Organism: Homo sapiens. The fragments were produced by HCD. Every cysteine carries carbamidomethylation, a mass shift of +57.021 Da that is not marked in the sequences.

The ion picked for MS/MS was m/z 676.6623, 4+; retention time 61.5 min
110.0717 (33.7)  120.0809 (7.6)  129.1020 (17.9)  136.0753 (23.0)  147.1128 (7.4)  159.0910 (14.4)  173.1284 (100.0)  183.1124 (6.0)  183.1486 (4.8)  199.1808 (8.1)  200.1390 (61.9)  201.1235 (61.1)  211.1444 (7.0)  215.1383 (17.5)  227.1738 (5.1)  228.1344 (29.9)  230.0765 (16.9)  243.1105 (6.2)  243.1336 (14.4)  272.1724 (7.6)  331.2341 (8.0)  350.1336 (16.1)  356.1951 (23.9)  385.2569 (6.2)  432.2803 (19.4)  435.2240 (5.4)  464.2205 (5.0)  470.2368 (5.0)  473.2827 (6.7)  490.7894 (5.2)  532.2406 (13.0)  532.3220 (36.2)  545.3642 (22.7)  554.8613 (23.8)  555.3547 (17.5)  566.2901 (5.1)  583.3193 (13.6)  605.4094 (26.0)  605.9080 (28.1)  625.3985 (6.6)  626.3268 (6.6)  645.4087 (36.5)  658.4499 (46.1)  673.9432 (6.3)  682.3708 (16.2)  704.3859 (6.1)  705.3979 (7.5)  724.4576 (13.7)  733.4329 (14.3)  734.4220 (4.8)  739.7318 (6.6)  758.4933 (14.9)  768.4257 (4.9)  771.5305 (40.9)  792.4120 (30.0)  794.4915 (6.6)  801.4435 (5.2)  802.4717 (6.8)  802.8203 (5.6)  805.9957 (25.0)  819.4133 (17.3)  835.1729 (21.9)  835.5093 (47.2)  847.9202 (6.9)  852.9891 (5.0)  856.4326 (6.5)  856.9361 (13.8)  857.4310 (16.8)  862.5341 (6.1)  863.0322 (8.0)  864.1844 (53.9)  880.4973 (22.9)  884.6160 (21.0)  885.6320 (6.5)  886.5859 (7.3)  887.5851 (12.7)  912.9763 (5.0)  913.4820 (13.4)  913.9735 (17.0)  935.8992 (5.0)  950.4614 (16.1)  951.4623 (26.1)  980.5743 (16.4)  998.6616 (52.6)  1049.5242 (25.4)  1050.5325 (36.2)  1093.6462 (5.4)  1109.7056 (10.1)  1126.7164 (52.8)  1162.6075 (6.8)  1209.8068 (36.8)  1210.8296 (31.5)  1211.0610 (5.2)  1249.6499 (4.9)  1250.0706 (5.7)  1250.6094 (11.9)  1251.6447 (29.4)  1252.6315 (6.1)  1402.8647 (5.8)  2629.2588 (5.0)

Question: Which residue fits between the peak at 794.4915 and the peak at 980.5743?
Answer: The gap comes to 186.0828. The residue that fits is tryptophan (W), residue mass 186.0793.

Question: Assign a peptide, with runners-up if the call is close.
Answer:
  LSVARPGLWLYTHPLIKLLFLPR [99%]

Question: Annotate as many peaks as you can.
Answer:
* 272.1724 = y2
* 385.2569 = y3
* 532.3220 = y4
* 645.4087 = y5
* 758.4933 = y6
* 886.5859 = y7
* 1209.8068 = y10
* 605.4094 = y10 2+
* 673.9432 = y11 2+
* 724.4576 = y12 2+
* 805.9957 = y13 2+
* 862.5341 = y14 2+
* 835.1729 = y21 3+
* 864.1844 = y22 3+
* 201.1235 = b2
* 794.4915 = b8
* 980.5743 = b9
* 490.7894 = b9 2+
* 1093.6462 = b10
* 852.9891 = b15 2+
* 183.1124 = b2-H2O
* 173.1284 = a2
* 110.0717 = imm. H
* 120.0809 = imm. F
* 136.0753 = imm. Y
* 159.0910 = imm. W
* 605.9080 = y10 2+ M+1
* 835.5093 = y21 3+ M+1
* 863.0322 = y14 2+ M+1
Looks chimeric with: SLIEGYISIVMDAETQKK, charge 3, m/z 675.69; its peaks: y1 147.1128, y8 950.4614, y9 1049.5242, y10 1162.6075, y11 1249.6499